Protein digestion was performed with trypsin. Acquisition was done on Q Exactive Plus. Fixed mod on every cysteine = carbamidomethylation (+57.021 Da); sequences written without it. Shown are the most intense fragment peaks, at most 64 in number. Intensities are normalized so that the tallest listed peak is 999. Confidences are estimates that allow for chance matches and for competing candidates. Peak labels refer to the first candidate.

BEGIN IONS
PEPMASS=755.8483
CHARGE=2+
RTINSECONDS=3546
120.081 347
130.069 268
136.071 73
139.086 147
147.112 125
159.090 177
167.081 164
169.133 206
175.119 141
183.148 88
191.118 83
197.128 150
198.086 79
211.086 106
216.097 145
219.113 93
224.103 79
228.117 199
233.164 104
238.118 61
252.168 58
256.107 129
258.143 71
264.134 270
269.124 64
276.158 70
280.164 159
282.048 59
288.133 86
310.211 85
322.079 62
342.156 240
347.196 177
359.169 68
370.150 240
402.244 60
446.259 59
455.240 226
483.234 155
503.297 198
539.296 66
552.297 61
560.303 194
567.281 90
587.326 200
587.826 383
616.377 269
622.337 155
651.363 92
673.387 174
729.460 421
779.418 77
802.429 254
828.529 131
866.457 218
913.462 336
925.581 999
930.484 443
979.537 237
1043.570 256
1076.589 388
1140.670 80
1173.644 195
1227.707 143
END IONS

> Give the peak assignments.
y8 (930.484); y8-NH3 (913.462); y9 (1043.570); y7 (802.429); b4-H3PO4 (370.150); y5 (560.303); W immonium (159.090); y3 (347.196); y6 (673.387); b5-H3PO4 (483.234); y1 (147.112); y2-H2O (258.143); y2 (276.158); b3 (282.048); y4 (446.259)

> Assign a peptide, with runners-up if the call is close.
1) GGS[+79.9663]WIQEINVAEK (very high)

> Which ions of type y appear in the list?
y1, y2, y3, y4, y5, y6, y7, y8 and y9.